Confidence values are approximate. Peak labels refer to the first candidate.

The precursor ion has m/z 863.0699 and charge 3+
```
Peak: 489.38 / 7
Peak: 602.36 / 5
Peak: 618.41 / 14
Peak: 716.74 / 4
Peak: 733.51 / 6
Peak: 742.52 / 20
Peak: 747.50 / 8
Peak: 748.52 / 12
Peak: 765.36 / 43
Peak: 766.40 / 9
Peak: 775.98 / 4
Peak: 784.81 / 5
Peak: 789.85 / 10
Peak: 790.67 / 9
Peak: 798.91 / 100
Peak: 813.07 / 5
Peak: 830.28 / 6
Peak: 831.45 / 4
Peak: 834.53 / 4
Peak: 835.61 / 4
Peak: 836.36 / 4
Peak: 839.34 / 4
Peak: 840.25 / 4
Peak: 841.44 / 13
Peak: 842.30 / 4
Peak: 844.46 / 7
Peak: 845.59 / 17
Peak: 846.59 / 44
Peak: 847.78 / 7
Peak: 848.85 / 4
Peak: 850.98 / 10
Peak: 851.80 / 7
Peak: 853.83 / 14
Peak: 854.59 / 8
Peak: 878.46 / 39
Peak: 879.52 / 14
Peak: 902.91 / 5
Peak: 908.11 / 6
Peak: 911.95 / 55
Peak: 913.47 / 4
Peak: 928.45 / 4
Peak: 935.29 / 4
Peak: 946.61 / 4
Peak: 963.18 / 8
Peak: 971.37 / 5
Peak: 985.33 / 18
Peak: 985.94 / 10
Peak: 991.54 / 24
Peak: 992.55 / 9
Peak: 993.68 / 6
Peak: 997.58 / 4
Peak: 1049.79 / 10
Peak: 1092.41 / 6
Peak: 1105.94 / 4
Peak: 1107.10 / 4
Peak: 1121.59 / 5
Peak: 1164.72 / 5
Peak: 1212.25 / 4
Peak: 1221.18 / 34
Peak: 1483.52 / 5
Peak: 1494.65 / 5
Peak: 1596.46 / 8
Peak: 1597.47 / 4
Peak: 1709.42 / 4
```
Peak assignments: 798.91 [b(14)²⁺], 911.95 [b(16)²⁺], 846.59 [b(15)-H2O²⁺], 765.36 [y(6)], 878.46 [y(7)], 1221.18 [b(21)²⁺], 991.54 [y(8)], 742.52 [b(13)²⁺], 985.33 [b(17)²⁺], 618.41 [y(5)], 879.52 [y(7) iso1], 853.83 [y(14)-H2O²⁺ or y(14)-NH3²⁺], 748.52 [y(12)²⁺], 1049.79 [b(18)²⁺ or y(17)-NH3²⁺], 789.85 [b(14)-H2O²⁺], 766.40 [y(6) iso1], 992.55 [y(8) iso1], 1596.46 [b(14)], 489.38 [y(4)], 1092.41 [b(10)], 902.91 [b(16)-H2O²⁺], 1483.52 [b(13)], 1164.72 [b(20)²⁺], 813.07 [y(13)²⁺], 1107.10 [b(19)²⁺], 836.36 [a(8)], 1597.47 [b(14) iso1]
Proposed peptide: ISQSGEDM(+15.99)VEEM(+15.99)DLIIFENDLK
Conf.: highly likely
Molecular formula: C109H175N25O43S2
Monoisotopic mass: 2586.1717 Da
Backbone bonds with an ion: 11 of 21
Residues the ladder does not order: I1-V9, E11-D13

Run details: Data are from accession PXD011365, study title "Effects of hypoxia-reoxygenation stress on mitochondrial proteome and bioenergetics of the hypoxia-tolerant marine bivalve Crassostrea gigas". The sample material stems from Magallana gigas. Sample conditions: material: gill mitochondria. The proteins underwent trypsin digestion. Fragmented using CID. Fragments were measured at unit resolution, so match them within 0.5 m/z.